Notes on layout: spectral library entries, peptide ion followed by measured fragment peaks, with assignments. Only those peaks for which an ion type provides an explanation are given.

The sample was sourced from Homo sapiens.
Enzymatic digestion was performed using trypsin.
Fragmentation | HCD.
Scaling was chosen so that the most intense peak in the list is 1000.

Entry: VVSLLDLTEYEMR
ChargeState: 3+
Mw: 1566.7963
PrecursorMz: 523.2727
mz_array: [102.056, 104.053, 136.076, 158.093, 171.149, 173.129, 175.119, 199.144, 201.124, 203.103, 229.118, 231.098, 268.166, 286.177, 289.133, 306.160, 342.202, 381.250, 399.260, 429.235, 435.203, 512.346, 598.266, 627.371, 709.297, 727.309, 828.356, 923.433, 941.439, 1038.456, 1039.462, 1056.471]
intensity_array: [276, 165, 639, 76, 763, 715, 499, 442, 630, 117, 153, 74, 143, 61, 127, 545, 141, 142, 56, 207, 261, 48, 1000, 141, 74, 665, 496, 59, 125, 53, 58, 276]
annotation: ["immonium E", "immonium M", "immonium Y", "y1-NH3", "a2", "SL-CO internal", "y1", "b2", "SL internal", "TE-CO internal", "LD internal", "TE internal", "b3-H2O", "b3", "y2-NH3", "y2", "LLD internal", "b4-H2O", "b4", "SLLD internal", "y3", "b5", "y4", "b6", "y5-H2O", "y5", "y6", "y7-H2O", "y7", "y8-H2O", "y8-H2O M+1", "y8"]
Confidence: confident

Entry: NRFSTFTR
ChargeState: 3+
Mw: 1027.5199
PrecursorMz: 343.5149
mz_array: [112.088, 120.082, 157.109, 158.094, 175.120, 203.119, 221.129, 249.124, 254.126, 258.158, 259.140, 271.152, 276.168, 390.227, 401.194, 405.226, 406.213, 418.221, 423.237, 477.259, 487.243, 505.254, 506.270, 524.286, 578.307, 588.292, 606.302]
intensity_array: [46, 1000, 32, 107, 436, 34, 98, 43, 501, 57, 113, 655, 929, 111, 89, 94, 45, 246, 710, 89, 342, 145, 97, 162, 42, 116, 63]
annotation: ["immonium R-NH3", "immonium F", "y1-H2O", "y1-NH3", "y1", "y3-H2O^2+", "TF-CO internal", "TF internal", "b2-NH3", "y2-H2O", "y2-NH3", "b2", "y2", "a3", "b3-NH3", "y3-H2O", "y3-NH3", "b3", "y3", "a4", "b4-H2O", "b4", "y4-H2O", "y4", "a5", "b5-H2O", "b5"]
Confidence: confident

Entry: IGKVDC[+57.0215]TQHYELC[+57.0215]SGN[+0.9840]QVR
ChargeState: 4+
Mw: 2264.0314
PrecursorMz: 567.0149
mz_array: [101.072, 102.055, 110.072, 133.043, 136.076, 158.092, 171.113, 175.119, 186.124, 244.093, 257.161, 274.188, 293.114, 299.207, 301.127, 384.234, 385.219, 398.280, 402.246, 500.249, 513.306, 517.272, 520.252, 557.268, 574.293, 601.784, 643.313, 661.327, 666.305, 821.360, 902.436]
intensity_array: [98, 76, 613, 490, 484, 160, 45, 499, 458, 87, 116, 315, 103, 86, 84, 87, 158, 188, 1000, 105, 70, 450, 138, 75, 626, 81, 87, 722, 294, 113, 74]
annotation: ["immonium Q", "immonium E", "immonium H", "immonium C(cam)", "immonium Y", "y1-NH3", "b2", "y1", "GK internal", "N[+0.9840]Q internal", "y2-NH3", "y2", "YE internal", "b3", "HY internal", "y3-H2O", "y3-NH3", "b4", "y3", "y4-NH3", "b5", "y4", "b9^2+", "y5-NH3", "y5", "b10^2+", "y6-H2O", "y6", "b11^2+", "y7", "b8"]
Confidence: fairly confident

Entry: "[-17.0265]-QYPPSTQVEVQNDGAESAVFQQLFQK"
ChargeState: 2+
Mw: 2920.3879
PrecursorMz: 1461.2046
mz_array: [120.081, 129.102, 147.113, 257.161, 258.145, 264.135, 275.172, 276.134, 282.145, 357.177, 372.156, 404.193, 422.240, 469.208, 511.252, 517.278, 535.324, 556.241, 610.320, 639.277, 646.357, 663.383, 767.333, 774.417, 785.348, 791.441, 884.416, 921.479, 938.510, 1013.456, 1037.577, 1108.611, 1315.145, 1315.652, 1324.155, 1324.661, 1452.757, 1567.777, 1681.818, 1792.859, 1809.885, 1908.955, 2037.991]
intensity_array: [93, 81, 84, 117, 239, 75, 238, 172, 196, 110, 406, 98, 584, 157, 689, 117, 367, 154, 622, 261, 146, 350, 162, 179, 182, 344, 522, 86, 1000, 149, 321, 148, 82, 207, 490, 952, 316, 158, 278, 205, 205, 167, 125]
annotation: ["immonium F", "y1-H2O", "y1", "y2-H2O", "y2-NH3", "PPS-H2O internal", "y2", "FQ internal", "PPS internal", "QVE internal", "b3", "FQQ internal", "y3", "b4", "PPSTQ internal", "FQQL internal", "y4", "b5", "PPSTQV internal", "b6-H2O", "y5-NH3", "y5", "b7-H2O", "y6-NH3", "b7", "y6", "b8", "y7-NH3", "y7", "b9", "y8", "y9", "y24-H2O^2+", "y24-NH3^2+", "y24^2+", "y24^2+ M+1", "y13", "y14", "y15", "y16-NH3", "y16", "y17", "y18"]
Confidence: confident